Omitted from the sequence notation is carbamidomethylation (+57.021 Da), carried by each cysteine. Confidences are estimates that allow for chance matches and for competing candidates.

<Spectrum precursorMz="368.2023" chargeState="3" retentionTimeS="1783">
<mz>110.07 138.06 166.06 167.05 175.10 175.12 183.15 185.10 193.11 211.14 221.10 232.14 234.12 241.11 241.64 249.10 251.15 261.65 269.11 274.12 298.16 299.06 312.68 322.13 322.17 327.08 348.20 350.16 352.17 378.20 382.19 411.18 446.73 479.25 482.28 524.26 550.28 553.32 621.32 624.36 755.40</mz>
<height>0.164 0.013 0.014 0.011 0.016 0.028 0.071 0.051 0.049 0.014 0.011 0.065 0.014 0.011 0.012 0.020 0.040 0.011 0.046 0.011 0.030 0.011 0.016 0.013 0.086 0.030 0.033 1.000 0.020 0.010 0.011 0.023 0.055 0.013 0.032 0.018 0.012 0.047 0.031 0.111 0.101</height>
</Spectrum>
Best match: PLHMAAIHGR
Confidence: 0.99
Theoretical neutral mass: 1101.5866 Da | Error: -1.4 ppm | Matched intensity: 40% | Taxon: Homo sapiens | Neutral mass: 1101.585 Da | Order taken from the database: P1-L2
Fragment matches: 110.07 [imm. H]; 175.12 [y1]; 183.15 [a2]; 185.10 [y3²⁺]; 211.14 [b2]; 232.14 [y2]; 241.64 [y4²⁺]; 274.12 [internal MAA]; 298.16 [y8³⁺]; 312.68 [y6²⁺]; 348.20 [b3]; 352.17 [y3-NH3]; 378.20 [y7²⁺]; 382.19 [internal LHM]; 411.18 [internal HMAA]; 446.73 [y8²⁺]; 479.25 [b4]; 482.28 [y4]; 550.28 [b5]; 553.32 [y5]; 621.32 [b6]; 624.36 [y6]; 755.40 [y7]

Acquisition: Sample species: Homo sapiens. Ion dissociation was performed by HCD.